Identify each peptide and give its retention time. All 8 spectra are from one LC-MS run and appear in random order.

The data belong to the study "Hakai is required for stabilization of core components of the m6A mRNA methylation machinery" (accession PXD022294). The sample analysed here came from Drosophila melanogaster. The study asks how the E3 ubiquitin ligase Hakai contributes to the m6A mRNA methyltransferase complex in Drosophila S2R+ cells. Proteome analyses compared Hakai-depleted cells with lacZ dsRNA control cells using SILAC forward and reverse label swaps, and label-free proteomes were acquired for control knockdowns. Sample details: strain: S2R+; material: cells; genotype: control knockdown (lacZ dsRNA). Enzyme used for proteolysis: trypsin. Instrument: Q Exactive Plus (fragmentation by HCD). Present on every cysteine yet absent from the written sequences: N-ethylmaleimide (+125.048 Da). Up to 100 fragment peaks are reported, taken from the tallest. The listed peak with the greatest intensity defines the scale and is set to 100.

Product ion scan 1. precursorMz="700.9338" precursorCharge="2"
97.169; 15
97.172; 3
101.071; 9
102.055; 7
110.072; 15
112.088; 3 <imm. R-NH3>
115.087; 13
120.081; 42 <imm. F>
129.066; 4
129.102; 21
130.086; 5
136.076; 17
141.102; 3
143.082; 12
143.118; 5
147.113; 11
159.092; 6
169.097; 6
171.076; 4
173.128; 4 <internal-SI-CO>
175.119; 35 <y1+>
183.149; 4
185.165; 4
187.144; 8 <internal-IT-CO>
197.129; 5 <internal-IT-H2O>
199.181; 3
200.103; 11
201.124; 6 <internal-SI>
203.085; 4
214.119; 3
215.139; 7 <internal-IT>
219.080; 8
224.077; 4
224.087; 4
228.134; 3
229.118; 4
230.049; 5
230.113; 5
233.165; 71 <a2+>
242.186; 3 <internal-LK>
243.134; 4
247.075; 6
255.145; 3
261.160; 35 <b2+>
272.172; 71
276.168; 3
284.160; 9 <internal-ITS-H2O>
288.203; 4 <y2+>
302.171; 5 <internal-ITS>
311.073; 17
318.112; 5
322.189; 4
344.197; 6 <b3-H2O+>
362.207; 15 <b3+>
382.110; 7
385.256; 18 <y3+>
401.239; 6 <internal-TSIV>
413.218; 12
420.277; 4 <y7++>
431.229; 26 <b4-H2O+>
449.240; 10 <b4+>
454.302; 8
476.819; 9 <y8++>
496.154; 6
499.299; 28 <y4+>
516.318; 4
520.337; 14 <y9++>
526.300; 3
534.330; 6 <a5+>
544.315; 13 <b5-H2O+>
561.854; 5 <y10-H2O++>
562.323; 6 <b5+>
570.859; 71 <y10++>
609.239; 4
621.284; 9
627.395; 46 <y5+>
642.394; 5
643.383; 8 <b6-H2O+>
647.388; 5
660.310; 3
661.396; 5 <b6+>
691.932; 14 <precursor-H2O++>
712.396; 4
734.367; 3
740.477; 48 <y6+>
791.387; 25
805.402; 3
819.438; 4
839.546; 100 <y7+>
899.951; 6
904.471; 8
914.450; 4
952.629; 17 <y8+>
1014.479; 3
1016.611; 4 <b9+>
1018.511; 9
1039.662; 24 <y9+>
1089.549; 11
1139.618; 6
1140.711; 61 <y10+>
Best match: FITSIVLKNPLR, 99%
Recorded at 160.2 min

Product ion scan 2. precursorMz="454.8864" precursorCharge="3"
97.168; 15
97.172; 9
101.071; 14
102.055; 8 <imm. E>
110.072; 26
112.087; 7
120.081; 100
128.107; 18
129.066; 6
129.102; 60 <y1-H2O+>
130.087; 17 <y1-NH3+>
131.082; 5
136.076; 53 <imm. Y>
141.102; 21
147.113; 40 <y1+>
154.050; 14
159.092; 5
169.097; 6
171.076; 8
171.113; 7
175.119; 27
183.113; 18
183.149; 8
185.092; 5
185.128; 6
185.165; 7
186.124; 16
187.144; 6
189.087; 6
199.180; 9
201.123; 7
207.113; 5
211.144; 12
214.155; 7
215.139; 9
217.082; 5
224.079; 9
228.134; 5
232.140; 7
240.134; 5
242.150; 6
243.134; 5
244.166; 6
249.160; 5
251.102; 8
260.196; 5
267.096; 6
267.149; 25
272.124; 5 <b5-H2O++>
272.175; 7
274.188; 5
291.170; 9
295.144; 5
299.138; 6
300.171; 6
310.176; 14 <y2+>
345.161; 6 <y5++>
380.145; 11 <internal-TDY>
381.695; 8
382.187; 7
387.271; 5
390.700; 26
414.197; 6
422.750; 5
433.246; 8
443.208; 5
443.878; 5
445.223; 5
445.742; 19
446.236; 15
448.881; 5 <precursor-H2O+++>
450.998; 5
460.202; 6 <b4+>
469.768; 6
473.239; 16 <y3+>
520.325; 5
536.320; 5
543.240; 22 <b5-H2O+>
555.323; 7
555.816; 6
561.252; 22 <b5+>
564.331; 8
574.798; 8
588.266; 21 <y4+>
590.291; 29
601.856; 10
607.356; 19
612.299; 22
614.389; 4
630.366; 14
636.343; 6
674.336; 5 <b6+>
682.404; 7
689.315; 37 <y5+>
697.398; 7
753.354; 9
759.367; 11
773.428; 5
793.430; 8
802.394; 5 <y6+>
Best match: KSDETLTDYYK, 99%
Recorded at 76.5 min

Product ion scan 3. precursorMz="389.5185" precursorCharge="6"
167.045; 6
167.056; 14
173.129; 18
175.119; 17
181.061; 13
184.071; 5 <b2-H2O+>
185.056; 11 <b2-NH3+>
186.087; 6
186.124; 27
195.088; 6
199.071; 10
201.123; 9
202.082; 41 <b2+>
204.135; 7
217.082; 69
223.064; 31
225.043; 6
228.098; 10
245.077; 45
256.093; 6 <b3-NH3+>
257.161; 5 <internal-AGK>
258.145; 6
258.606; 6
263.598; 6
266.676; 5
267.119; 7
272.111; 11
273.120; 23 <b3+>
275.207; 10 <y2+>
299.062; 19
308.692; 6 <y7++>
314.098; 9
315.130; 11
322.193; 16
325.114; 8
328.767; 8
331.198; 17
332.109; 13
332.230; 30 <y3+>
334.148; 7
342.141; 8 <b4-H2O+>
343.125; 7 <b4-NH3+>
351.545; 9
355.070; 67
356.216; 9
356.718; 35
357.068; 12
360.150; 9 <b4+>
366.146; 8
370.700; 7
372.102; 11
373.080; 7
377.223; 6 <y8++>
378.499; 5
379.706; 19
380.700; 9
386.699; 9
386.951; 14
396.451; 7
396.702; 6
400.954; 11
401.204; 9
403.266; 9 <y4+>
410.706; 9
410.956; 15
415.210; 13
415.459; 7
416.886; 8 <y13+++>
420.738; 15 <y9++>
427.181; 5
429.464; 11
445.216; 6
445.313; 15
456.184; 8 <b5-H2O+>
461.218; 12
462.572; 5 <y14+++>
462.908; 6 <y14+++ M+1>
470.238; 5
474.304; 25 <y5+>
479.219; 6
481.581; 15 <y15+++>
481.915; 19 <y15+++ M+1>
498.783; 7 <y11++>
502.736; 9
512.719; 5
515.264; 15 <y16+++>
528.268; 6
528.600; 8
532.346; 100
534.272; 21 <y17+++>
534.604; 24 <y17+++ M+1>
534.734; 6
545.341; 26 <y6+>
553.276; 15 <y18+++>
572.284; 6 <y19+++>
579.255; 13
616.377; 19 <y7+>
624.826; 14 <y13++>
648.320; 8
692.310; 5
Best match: SNASNSGGGGTGHHDGVSHAAAAGKK, 99%
Recorded at 11.1 min

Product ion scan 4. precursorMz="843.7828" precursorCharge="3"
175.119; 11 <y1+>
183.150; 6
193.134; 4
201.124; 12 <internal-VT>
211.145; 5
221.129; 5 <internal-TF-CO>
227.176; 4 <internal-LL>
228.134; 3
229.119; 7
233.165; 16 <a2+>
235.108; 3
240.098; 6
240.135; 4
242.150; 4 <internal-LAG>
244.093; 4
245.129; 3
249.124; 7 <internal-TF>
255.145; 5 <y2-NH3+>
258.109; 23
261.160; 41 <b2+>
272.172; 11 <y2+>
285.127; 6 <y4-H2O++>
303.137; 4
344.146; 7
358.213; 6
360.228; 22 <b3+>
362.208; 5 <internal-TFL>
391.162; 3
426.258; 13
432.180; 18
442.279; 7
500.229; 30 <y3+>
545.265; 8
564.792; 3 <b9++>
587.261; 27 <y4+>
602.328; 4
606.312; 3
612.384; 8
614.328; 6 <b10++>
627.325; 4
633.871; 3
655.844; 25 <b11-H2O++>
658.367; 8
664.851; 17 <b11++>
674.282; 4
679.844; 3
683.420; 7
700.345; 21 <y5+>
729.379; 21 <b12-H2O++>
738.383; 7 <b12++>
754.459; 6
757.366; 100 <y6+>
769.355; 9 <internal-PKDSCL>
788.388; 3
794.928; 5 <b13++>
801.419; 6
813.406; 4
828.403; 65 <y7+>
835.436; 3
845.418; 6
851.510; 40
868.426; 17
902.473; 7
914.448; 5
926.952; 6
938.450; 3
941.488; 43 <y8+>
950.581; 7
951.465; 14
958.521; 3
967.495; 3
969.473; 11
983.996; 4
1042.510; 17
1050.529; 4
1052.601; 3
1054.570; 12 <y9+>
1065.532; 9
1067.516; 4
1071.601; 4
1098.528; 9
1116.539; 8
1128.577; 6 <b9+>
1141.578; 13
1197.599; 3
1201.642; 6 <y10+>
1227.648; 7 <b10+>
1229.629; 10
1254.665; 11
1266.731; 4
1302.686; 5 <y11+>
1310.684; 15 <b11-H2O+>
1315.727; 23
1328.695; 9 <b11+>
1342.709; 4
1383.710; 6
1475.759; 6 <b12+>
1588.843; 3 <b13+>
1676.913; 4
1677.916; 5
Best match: IFVPKDSCLVTFLLAGISCPR, 99%
Another precursor seems to contribute: LDINLLDKIVEVVYTAQGEQLR (3+, m/z 843.81): b2+ 229.119, y5+ 602.328, y7+ 801.419, y8+ 902.473, y9+ 1065.532, b11+ 1266.731
Recorded at 216.8 min

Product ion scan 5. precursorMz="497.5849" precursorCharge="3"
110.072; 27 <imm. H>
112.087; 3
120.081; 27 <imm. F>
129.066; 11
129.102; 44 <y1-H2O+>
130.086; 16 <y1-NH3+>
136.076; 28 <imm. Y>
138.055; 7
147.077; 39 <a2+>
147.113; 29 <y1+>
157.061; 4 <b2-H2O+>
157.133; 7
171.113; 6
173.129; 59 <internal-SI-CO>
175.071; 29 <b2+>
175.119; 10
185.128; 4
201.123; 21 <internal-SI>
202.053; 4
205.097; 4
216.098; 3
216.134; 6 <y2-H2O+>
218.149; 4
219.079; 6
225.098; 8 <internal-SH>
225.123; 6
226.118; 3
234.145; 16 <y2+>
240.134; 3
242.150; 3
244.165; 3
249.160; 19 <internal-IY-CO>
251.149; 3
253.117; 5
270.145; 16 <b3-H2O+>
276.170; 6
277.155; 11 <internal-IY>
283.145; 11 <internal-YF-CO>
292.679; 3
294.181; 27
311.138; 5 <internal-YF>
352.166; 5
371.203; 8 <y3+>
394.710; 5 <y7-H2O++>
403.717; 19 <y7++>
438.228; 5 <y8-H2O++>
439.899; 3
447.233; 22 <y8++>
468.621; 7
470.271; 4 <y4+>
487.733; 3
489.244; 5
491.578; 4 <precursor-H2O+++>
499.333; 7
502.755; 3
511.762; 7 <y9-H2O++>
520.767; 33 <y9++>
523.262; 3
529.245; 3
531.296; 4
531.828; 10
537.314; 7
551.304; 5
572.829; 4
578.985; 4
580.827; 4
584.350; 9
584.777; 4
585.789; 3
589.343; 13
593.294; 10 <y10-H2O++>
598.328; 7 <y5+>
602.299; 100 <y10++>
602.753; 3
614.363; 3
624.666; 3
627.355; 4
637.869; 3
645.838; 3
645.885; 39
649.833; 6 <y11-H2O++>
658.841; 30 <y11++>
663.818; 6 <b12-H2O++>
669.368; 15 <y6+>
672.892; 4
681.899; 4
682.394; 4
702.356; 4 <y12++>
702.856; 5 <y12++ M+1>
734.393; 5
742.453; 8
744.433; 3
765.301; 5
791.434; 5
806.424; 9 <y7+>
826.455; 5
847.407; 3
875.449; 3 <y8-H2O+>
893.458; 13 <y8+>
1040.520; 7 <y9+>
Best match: SSIYFSHAQVHSK, 99%
Recorded at 59.0 min

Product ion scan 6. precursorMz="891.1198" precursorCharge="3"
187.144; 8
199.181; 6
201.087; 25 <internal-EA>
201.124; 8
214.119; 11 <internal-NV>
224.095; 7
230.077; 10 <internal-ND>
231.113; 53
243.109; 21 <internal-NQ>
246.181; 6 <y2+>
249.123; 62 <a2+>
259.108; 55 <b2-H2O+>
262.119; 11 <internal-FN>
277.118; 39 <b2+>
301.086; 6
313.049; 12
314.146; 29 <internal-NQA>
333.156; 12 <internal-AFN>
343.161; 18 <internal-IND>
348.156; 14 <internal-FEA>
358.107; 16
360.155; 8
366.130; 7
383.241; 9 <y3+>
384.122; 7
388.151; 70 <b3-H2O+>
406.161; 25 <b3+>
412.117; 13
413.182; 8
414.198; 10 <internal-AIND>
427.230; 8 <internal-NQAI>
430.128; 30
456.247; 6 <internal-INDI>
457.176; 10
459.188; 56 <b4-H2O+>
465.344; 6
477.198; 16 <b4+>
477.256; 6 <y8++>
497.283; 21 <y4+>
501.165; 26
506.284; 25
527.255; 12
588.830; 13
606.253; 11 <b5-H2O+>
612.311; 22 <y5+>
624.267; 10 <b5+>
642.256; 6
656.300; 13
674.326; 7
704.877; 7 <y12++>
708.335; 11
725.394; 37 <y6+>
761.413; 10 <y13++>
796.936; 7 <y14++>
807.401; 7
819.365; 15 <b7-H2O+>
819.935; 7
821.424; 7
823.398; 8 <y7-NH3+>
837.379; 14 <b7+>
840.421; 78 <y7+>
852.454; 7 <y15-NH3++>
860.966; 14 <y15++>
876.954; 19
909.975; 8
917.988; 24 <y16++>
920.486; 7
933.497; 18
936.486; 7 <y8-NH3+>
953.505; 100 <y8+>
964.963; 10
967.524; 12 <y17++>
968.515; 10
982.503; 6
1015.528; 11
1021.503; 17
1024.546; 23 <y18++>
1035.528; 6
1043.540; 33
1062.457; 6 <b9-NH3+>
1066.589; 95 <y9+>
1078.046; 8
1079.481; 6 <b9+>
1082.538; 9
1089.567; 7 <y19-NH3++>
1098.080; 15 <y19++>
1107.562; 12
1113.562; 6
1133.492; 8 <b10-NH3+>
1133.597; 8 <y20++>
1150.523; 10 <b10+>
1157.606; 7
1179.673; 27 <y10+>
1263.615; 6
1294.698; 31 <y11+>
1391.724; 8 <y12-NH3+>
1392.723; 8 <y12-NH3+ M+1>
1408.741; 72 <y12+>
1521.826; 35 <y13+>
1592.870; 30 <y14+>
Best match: EFEAFNVNQAINDIIIDLDNHVK, 99%
Recorded at 217.0 min

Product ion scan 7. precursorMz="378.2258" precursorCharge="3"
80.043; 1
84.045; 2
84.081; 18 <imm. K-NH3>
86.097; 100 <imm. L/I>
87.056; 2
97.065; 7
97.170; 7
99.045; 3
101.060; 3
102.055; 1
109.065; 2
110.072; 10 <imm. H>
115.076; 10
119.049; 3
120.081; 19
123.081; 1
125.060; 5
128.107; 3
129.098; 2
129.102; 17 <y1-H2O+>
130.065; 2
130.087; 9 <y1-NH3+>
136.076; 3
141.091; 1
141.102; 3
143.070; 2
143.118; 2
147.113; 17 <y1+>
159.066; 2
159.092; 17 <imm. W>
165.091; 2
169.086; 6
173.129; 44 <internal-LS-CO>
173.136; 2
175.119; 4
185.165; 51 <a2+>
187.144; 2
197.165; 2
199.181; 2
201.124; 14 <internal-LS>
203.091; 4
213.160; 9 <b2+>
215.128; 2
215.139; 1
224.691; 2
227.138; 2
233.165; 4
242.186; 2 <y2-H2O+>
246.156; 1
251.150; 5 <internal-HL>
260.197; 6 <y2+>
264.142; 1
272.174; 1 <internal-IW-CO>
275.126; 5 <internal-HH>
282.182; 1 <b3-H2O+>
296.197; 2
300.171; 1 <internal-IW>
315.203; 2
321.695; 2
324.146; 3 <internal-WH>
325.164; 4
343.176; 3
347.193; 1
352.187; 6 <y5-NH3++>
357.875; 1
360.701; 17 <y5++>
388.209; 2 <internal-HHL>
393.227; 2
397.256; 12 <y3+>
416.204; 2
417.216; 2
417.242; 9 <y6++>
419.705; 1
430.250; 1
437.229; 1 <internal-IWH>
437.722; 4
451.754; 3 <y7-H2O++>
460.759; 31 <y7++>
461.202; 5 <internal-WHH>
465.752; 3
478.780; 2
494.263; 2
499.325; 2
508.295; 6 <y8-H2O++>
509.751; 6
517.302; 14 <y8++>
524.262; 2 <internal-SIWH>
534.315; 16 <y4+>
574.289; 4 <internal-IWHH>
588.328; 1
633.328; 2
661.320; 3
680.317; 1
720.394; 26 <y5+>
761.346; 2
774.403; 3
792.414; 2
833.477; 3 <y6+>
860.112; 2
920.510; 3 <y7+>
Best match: VLSIWHHLK, 99%
Recorded at 96.5 min

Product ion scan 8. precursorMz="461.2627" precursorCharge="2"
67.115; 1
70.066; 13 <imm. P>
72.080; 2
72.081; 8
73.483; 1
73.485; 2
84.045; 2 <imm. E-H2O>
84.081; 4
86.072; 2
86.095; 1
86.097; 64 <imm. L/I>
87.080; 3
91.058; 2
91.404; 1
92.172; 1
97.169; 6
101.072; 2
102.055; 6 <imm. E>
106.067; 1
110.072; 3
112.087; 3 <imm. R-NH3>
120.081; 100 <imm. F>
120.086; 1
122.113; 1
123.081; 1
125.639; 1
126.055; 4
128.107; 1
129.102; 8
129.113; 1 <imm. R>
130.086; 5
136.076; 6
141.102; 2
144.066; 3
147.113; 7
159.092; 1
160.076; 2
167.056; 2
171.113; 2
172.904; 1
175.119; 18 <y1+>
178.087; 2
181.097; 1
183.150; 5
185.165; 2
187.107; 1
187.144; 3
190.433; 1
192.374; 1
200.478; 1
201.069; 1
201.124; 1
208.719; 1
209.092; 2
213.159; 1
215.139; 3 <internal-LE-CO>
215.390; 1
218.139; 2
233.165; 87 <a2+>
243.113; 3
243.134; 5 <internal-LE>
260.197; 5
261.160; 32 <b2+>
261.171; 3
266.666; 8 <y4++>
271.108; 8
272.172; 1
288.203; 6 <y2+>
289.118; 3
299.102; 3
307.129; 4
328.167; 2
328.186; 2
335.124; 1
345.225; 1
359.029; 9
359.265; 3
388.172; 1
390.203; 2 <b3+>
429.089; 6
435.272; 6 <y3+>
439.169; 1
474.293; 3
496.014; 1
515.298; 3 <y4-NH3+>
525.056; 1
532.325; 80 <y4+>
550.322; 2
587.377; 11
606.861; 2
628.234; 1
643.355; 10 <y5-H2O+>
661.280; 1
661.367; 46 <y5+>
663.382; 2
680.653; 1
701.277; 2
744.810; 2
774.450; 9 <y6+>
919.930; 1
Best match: FLEPFLR, 99%
Recorded at 154.1 min